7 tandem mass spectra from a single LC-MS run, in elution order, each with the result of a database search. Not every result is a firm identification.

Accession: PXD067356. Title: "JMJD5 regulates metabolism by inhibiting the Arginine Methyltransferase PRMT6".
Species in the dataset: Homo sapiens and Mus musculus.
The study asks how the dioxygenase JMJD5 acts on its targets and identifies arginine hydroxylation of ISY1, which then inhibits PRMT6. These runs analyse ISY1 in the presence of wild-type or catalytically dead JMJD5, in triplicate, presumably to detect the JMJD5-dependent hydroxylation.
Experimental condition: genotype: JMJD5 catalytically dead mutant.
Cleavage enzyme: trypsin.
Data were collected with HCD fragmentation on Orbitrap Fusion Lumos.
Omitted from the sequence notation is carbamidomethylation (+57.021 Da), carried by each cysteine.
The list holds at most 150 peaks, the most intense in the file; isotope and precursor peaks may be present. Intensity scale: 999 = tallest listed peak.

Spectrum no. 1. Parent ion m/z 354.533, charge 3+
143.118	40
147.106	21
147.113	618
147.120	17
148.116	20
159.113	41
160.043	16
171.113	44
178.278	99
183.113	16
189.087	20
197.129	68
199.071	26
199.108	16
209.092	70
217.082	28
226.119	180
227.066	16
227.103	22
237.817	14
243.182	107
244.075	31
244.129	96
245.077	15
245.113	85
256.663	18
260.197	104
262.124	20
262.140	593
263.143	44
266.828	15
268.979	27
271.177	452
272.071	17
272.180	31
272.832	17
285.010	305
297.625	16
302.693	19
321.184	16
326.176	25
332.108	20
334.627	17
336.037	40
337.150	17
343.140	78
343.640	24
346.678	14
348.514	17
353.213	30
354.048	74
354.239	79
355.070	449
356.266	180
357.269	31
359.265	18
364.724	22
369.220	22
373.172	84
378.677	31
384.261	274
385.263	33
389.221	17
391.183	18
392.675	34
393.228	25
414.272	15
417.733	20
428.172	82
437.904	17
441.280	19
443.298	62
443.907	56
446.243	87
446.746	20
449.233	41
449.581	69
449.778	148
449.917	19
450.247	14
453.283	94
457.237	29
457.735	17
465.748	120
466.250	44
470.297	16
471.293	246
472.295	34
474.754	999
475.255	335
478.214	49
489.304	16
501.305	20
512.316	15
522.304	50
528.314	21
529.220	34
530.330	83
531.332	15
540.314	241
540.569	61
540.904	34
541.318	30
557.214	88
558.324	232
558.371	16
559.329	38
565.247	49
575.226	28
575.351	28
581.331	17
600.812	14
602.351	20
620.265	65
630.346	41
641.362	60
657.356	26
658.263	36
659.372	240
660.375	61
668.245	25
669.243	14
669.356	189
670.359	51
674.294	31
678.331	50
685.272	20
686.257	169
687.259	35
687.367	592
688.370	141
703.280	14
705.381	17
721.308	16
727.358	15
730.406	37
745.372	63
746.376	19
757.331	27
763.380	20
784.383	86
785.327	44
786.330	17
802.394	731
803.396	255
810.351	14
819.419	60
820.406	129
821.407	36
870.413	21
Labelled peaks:
147.113	y(1)
262.140	y(2)
391.183	y(3)
478.214	y(4)
565.247	y(5)
678.331	y(6)
417.733	y(7)++
446.243	y(8)++
474.754	y(9)++
171.113	b(2)
384.261	b(4)
244.129	y(2)-H2O
245.113	y(2)-NH3
373.172	y(3)-H2O
465.748	y(9)-H2O++
449.233	b(9)-H2O++
143.118	a(2)
356.266	a(4)
271.177	int. GGK[+28.0313]
332.108	int. SED
414.272	int. GK[+28.0313]LS
148.116	y(1) isotope
263.143	y(2) isotope
272.180	int. GGK[+28.0313] isotope
357.269	a(4) isotope
385.263	b(4) isotope
446.746	y(8)++ isotope
466.250	y(9)-H2O++ isotope
475.255	y(9)++ isotope
Best hit: LGGK[+28.0313]LSSEDK
Chance of being right: 90%
Alternative assignments: -

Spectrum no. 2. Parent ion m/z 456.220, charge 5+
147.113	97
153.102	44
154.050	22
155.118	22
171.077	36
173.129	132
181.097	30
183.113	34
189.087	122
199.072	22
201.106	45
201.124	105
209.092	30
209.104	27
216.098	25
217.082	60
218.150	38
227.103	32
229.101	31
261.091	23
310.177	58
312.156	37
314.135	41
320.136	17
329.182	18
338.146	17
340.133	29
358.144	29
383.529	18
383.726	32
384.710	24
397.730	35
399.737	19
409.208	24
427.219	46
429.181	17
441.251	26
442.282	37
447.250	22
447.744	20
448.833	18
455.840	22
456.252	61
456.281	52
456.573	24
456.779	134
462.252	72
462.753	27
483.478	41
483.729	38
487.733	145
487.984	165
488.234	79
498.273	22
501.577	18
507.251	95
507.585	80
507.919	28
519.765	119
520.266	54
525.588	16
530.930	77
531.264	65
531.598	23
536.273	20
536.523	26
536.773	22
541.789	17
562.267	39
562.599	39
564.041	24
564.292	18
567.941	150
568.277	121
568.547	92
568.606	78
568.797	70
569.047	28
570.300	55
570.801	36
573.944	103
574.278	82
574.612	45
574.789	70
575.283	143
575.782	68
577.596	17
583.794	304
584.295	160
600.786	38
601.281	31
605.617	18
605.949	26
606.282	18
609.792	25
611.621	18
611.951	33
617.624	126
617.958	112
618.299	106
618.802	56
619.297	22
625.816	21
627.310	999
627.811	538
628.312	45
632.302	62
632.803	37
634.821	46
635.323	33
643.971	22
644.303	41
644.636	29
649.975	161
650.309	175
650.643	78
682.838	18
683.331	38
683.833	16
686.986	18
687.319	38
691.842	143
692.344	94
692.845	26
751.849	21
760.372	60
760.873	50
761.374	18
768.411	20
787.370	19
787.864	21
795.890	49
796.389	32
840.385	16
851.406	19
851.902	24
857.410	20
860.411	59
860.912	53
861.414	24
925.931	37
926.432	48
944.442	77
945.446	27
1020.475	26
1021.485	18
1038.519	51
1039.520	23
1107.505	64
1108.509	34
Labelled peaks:
147.113	y(1)
218.150	y(2)
768.411	y(6)
384.710	y(6)++
441.251	y(7)++
498.273	y(8)++
541.789	y(9)++
570.300	y(10)++
634.821	y(11)++
691.842	y(12)++
760.372	y(13)++
507.251	y(13)+++
795.890	y(14)++
530.930	y(14)+++
860.411	y(15)++
573.944	y(15)+++
925.931	y(16)++
617.624	y(16)+++
649.975	y(17)+++
201.124	b(2)
427.219	b(4)
687.319	b(18)+++
329.182	y(3)-NH3
625.816	y(11)-H2O++
682.838	y(12)-H2O++
683.331	y(12)-NH3++
787.370	y(14)-NH3++
851.406	y(15)-H2O++
851.902	y(15)-NH3++
183.113	b(2)-H2O
312.156	b(3)-H2O
409.208	b(4)-H2O
173.129	a(2)
314.135	int. SEP
320.136	int. EAH-H2O
338.146	int. EAH
340.133	int. EPM-H2O
358.144	int. EPM
429.181	int. PMEA
507.585	y(13)+++ isotope
507.919	y(13)+++ 2nd isotope
531.264	y(14)+++ isotope
531.598	y(14)+++ 2nd isotope
570.801	y(10)++ isotope
574.278	y(15)+++ isotope
574.612	y(15)+++ 2nd isotope
617.958	y(16)+++ isotope
635.323	y(11)++ isotope
650.309	y(17)+++ isotope
650.643	y(17)+++ 2nd isotope
683.833	y(12)-NH3++ isotope
692.344	y(12)++ isotope
692.845	y(12)++ 2nd isotope
760.873	y(13)++ isotope
761.374	y(13)++ 2nd isotope
796.389	y(14)++ isotope
860.912	y(15)++ isotope
861.414	y(15)++ 2nd isotope
926.432	y(16)++ isotope
Best hit: ISEPMEAHNEGSNLERHQAK
Chance of being right: 99%
Alternative assignments: -

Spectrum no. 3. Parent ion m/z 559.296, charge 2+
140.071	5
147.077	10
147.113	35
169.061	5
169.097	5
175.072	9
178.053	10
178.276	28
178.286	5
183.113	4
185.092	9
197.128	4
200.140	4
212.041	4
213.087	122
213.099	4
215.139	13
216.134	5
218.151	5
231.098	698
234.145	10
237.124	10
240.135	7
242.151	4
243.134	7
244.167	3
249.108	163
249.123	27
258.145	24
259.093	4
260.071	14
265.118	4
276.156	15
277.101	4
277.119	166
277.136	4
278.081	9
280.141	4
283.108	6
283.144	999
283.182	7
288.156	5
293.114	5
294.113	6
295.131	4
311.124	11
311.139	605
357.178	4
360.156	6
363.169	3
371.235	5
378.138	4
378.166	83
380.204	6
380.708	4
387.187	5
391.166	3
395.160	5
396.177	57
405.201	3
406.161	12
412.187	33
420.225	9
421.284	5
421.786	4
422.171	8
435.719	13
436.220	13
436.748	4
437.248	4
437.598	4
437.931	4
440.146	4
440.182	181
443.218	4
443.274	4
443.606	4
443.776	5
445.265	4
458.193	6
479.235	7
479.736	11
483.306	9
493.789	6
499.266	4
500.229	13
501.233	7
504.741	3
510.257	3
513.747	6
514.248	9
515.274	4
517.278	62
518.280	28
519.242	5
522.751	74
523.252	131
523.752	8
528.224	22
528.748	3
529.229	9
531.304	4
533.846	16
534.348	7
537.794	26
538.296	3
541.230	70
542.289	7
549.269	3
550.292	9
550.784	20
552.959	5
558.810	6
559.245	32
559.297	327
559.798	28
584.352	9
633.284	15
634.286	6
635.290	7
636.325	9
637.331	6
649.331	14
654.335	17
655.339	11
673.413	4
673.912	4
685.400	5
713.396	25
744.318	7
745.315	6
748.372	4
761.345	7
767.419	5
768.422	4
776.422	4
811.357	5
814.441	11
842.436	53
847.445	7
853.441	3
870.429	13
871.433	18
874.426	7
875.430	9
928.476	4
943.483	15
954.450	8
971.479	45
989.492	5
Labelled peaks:
147.113	y(1)
276.156	y(2)
405.201	y(3)
584.352	b(5)
713.396	b(6)
842.436	b(7)
971.479	b(8)
258.145	y(2)-H2O
387.187	y(3)-H2O
954.450	b(8)-NH3
200.140	a(2)
685.400	a(6)
814.441	a(7)
943.483	a(8)
550.292	parent-H2O++
550.784	parent-NH3++
559.297	parent++
559.798	parent++ isotope
Best hit: NITVREEEK
Chance of being right: 35%
Alternative assignments: none of these [65%]

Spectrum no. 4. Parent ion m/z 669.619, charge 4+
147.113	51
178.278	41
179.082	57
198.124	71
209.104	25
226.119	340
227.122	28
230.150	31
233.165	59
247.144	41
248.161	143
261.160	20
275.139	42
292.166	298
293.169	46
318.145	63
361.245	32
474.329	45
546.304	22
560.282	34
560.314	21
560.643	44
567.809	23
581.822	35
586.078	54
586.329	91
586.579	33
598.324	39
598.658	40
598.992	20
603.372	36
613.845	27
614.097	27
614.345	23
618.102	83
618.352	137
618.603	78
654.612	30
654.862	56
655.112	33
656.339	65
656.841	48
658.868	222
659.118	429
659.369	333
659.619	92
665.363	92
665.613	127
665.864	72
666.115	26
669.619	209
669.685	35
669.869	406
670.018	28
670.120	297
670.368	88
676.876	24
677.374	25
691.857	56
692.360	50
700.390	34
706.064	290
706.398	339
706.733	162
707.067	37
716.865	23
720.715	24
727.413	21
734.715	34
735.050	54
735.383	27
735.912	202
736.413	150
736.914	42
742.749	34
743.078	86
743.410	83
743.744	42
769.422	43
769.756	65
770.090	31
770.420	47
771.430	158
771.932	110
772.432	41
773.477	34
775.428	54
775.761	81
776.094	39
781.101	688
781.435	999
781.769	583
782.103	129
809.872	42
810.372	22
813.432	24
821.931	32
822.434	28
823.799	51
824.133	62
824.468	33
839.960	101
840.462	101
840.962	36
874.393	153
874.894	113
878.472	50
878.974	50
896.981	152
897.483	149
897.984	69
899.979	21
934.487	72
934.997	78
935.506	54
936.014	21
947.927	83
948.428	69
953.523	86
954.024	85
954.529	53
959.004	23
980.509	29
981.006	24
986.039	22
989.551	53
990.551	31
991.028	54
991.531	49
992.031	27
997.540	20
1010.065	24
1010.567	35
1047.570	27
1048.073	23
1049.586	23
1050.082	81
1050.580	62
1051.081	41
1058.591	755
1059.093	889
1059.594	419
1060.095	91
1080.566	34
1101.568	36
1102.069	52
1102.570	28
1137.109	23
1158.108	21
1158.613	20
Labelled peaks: no ion series assigned
Best hit: unknown

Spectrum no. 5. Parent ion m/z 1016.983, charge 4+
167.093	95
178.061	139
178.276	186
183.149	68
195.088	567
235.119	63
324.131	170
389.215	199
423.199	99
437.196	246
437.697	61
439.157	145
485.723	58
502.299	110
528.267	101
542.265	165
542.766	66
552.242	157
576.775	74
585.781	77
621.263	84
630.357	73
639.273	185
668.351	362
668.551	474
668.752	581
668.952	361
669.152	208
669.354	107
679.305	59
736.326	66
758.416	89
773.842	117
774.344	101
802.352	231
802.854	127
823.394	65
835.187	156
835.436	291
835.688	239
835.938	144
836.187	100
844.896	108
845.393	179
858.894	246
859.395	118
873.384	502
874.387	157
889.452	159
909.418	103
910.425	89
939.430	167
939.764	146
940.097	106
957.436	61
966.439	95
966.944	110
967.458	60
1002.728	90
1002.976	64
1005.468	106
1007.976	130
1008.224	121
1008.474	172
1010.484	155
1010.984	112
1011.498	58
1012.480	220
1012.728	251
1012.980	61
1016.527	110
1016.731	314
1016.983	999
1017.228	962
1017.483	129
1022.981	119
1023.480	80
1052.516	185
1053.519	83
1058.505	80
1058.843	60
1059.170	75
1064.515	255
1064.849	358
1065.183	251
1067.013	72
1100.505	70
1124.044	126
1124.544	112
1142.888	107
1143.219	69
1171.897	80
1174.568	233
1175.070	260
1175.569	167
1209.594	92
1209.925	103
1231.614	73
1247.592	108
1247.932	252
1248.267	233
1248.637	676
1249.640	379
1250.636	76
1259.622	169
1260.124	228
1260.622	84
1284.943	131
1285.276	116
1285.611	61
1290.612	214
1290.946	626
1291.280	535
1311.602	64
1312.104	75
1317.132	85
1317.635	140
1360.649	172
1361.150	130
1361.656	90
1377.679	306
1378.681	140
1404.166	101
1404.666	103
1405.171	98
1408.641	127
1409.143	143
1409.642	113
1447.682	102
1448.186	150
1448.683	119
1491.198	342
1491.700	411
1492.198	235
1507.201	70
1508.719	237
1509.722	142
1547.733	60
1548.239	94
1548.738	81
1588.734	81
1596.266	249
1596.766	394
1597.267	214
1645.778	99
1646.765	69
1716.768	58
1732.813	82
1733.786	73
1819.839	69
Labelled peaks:
389.215	y(4)
502.299	y(5)
630.357	y(6)
758.416	y(7)
889.452	y(8)
1052.516	y(9)
1248.637	y(11)
1377.679	y(12)
1508.719	y(13)
1645.778	y(14)
823.394	y(14)++
1732.813	y(15)
1819.839	y(16)
1010.484	y(18)++
1124.044	y(20)++
1174.568	y(21)++
1259.622	y(23)++
1317.132	y(24)++
1360.649	y(25)++
1404.166	y(26)++
1447.682	y(27)++
1491.198	y(28)++
1547.733	y(29)++
1596.266	y(30)++
1064.515	y(30)+++
1247.592	y(35)+++
1290.612	y(36)+++
195.088	b(2)
324.131	b(3)
439.157	b(4)
552.242	b(5)
639.273	b(6)
736.326	b(7)
873.384	b(8)
437.196	b(8)++
485.723	b(9)++
542.265	b(10)++
585.781	b(11)++
773.842	b(15)++
802.352	b(16)++
1716.768	b(17)
858.894	b(17)++
909.418	b(18)++
966.439	b(19)++
1022.981	b(20)++
1408.641	b(27)++
939.430	b(27)+++
1231.614	y(11)-NH3
1058.505	y(19)-NH3++
621.263	b(6)-H2O
576.775	b(11)-H2O++
957.436	b(19)-H2O++
167.093	a(2)
845.393	a(8)
1012.480	parent-NH3++++
1016.731	parent++++
235.119	int. PH
437.697	b(8)++ isotope
542.766	b(10)++ isotope
774.344	b(15)++ isotope
802.854	b(16)++ isotope
859.395	b(17)++ isotope
874.387	b(8) isotope
939.764	b(27)+++ isotope
940.097	b(27)+++ 2nd isotope
966.944	b(19)++ isotope
1010.984	y(18)++ isotope
1012.728	parent-NH3++++ isotope
1012.980	parent-NH3++++ 2nd isotope
1016.983	parent++++ isotope
1017.228	parent++++ 2nd isotope
1017.483	parent++++ 3rd isotope
1023.480	b(20)++ isotope
1053.519	y(9) isotope
1064.849	y(30)+++ isotope
1065.183	y(30)+++ 2nd isotope
1124.544	y(20)++ isotope
1175.070	y(21)++ isotope
1175.569	y(21)++ 2nd isotope
1247.932	y(35)+++ isotope
1248.267	y(35)+++ 2nd isotope
1249.640	y(11) isotope
1250.636	y(11) 2nd isotope
1260.124	y(23)++ isotope
1260.622	y(23)++ 2nd isotope
1290.946	y(36)+++ isotope
1291.280	y(36)+++ 2nd isotope
1317.635	y(24)++ isotope
1361.150	y(25)++ isotope
1361.656	y(25)++ 2nd isotope
1378.681	y(12) isotope
1404.666	y(26)++ isotope
1405.171	y(26)++ 2nd isotope
1409.143	b(27)++ isotope
1409.642	b(27)++ 2nd isotope
1448.186	y(27)++ isotope
1448.683	y(27)++ 2nd isotope
1491.700	y(28)++ isotope
1492.198	y(28)++ 2nd isotope
1509.722	y(13) isotope
1548.239	y(29)++ isotope
1548.738	y(29)++ 2nd isotope
1596.766	y(30)++ isotope
1597.267	y(30)++ 2nd isotope
Best hit: GHEDLSPHPLSSSSDGITNLSLSSHMEPVYMQQIGNAK with an M+1 precursor
Chance of being right: 99%
Alternative assignments: -

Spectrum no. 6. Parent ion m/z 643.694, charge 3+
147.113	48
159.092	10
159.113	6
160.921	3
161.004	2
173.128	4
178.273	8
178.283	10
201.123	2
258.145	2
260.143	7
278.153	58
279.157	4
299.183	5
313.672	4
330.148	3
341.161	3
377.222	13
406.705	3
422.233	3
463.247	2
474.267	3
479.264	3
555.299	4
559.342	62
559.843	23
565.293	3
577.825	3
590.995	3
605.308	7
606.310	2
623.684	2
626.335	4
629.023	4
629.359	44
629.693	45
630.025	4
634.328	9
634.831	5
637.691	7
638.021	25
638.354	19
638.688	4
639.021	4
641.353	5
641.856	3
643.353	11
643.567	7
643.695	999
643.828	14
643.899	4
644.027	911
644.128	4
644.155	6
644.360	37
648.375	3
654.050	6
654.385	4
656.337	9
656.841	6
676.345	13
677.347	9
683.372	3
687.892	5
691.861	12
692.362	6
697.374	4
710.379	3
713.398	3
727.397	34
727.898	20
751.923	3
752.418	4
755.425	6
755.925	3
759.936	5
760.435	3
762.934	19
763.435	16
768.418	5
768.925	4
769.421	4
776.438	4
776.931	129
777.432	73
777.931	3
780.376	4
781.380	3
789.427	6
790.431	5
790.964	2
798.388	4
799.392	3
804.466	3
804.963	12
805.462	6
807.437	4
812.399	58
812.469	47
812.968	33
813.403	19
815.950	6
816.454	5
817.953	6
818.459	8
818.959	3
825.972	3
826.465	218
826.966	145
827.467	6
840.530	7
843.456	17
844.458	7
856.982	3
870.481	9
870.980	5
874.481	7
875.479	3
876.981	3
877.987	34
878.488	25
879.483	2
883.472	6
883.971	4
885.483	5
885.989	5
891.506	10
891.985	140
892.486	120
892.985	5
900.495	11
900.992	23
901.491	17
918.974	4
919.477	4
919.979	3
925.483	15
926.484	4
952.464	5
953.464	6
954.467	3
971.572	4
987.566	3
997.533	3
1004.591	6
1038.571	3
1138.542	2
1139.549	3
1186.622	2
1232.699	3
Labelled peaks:
147.113	y(1)
278.153	y(2)
377.222	y(3)
648.375	y(6)
891.506	y(8)
1004.591	y(9)
559.342	y(10)++
1232.699	y(11)
687.892	y(13)++
751.923	y(14)++
815.950	y(15)++
299.183	b(2)
555.299	b(4)
626.335	b(5)
313.672	b(5)++
697.374	b(6)
812.399	b(7)
406.705	b(7)++
925.483	b(8)
463.247	b(8)++
1038.571	b(9)
641.353	b(11)++
727.397	b(13)++
776.931	b(14)++
826.465	b(15)++
891.985	b(16)++
260.143	y(2)-H2O
874.481	y(8)-NH3
987.566	y(9)-NH3
807.437	y(15)-NH3++
885.483	y(16)-NH3++
768.418	b(14)-NH3++
817.953	b(15)-NH3++
883.472	b(16)-NH3++
637.691	parent-H2O+++
638.021	parent-NH3+++
643.695	parent+++
173.128	int. IS-CO
201.123	int. IS
279.157	y(2) isotope
559.843	y(10)++ isotope
638.354	parent-NH3+++ isotope
638.688	parent-NH3+++ 2nd isotope
639.021	parent-NH3+++ 3rd isotope
641.856	b(11)++ isotope
644.027	parent+++ isotope
644.360	parent+++ 2nd isotope
727.898	b(13)++ isotope
752.418	y(14)++ isotope
768.925	b(14)-NH3++ isotope
769.421	b(14)-NH3++ 2nd isotope
777.432	b(14)++ isotope
777.931	b(14)++ 2nd isotope
813.403	b(7) isotope
816.454	y(15)++ isotope
818.459	b(15)-NH3++ isotope
818.959	b(15)-NH3++ 2nd isotope
826.966	b(15)++ isotope
827.467	b(15)++ 2nd isotope
875.479	y(8)-NH3 isotope
883.971	b(16)-NH3++ isotope
885.989	y(16)-NH3++ isotope
892.486	b(16)++ isotope
892.985	b(16)++ 2nd isotope
926.484	b(8) isotope
Best hit: [+43.0058]-VRQQAADLISRTAVVMK
Chance of being right: 50%
Alternative assignments: none of these [50%]

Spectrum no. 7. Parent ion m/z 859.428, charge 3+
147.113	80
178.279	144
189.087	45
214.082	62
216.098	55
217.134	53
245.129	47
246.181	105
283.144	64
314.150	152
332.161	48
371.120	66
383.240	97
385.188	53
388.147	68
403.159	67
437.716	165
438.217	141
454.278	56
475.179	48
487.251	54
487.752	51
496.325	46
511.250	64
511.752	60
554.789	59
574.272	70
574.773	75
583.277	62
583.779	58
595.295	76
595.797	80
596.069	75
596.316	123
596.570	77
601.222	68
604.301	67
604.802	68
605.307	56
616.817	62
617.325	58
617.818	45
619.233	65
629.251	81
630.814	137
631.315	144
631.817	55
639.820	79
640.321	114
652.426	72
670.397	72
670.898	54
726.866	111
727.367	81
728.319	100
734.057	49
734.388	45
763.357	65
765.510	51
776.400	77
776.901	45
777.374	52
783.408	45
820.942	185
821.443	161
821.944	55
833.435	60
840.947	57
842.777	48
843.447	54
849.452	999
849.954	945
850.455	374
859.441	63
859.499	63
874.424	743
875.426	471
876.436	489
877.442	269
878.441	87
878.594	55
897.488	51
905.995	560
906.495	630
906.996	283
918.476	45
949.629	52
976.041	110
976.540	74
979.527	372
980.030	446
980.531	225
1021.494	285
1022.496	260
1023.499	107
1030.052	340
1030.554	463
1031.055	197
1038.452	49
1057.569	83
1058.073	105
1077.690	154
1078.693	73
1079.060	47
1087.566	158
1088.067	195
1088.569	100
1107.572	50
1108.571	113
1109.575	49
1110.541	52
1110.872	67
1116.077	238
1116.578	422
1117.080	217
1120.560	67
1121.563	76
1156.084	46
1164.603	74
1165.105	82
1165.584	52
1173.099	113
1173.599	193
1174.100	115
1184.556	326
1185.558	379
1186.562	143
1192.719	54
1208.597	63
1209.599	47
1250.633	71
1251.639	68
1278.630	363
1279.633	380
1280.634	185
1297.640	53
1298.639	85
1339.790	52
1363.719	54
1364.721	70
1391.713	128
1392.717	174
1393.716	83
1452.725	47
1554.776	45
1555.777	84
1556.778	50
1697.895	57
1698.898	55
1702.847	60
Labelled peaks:
147.113	y(1)
246.181	y(2)
383.240	y(3)
454.278	y(4)
777.374	y(6)
874.424	y(7)
437.716	y(7)++
1021.494	y(8)
511.250	y(8)++
1184.556	y(9)
1297.640	y(10)
763.357	b(6)
876.436	b(7)
487.251	b(8)++
1120.560	b(9)
604.301	b(10)++
1278.630	b(11)
639.820	b(11)++
1391.713	b(12)
1554.776	b(13)
595.295	b(10)-H2O++
630.814	b(11)-H2O++
1250.633	a(11)
1363.719	a(12)
314.150	int. PFS-H2O
332.161	int. PFS
629.251	int. PCYAH
728.319	int. PCYAHV
438.217	y(7)++ isotope
487.752	b(8)++ isotope
511.752	y(8)++ isotope
595.797	b(10)-H2O++ isotope
604.802	b(10)++ isotope
605.307	b(10)++ 2nd isotope
631.315	b(11)-H2O++ isotope
631.817	b(11)-H2O++ 2nd isotope
640.321	b(11)++ isotope
875.426	y(7) isotope
877.442	b(7) isotope
878.441	b(7) 2nd isotope
1022.496	y(8) isotope
1023.499	y(8) 2nd isotope
1121.563	b(9) isotope
1185.558	y(9) isotope
1186.562	y(9) 2nd isotope
1251.639	a(11) isotope
1279.633	b(11) isotope
1280.634	b(11) 2nd isotope
1298.639	y(10) isotope
1364.721	a(12) isotope
1392.717	b(12) isotope
1393.716	b(12) 2nd isotope
1555.777	b(13) isotope
1556.778	b(13) 2nd isotope
Best hit: ACFLRDIPFSAIYFPCYAHVK with an M+1 precursor
Chance of being right: 99%
Alternative assignments: -